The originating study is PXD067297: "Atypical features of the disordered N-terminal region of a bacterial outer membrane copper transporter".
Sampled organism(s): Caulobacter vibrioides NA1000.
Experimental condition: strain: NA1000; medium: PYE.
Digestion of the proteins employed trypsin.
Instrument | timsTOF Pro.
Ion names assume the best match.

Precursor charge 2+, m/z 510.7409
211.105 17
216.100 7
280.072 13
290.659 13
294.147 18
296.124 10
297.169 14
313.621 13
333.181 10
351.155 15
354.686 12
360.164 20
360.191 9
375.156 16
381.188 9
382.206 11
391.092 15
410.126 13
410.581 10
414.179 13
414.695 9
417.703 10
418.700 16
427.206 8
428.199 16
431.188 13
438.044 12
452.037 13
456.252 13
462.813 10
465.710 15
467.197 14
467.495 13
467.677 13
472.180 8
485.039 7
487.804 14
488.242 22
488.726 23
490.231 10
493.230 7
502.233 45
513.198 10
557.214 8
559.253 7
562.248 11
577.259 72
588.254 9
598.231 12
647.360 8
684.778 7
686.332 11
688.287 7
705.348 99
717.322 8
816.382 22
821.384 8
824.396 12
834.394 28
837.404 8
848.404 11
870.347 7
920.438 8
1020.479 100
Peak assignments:
- 577.259: y5
- 705.348: y6 +K
- 834.394: y7 +E
- 417.703: y7 2+
- 688.287: b5
- 431.188: y4-NH3
- 216.100: y4-NH3 2+
- 559.253: y5-H2O
- 816.382: y7-H2O
- 427.206: b3-NH3
- 502.233: precursor-NH3 2+
- 1020.479: precursor
Assignment: WEKEDTGR
P(correct): 95%
Calculated monoisotopic mass: 1019.4672 Da
Explained intensity: 40%
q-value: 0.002
Source protein: DNA topoisomerase 4 subunit A (parC, O54478)
Location: 257-264
Organism: Caulobacter vibrioides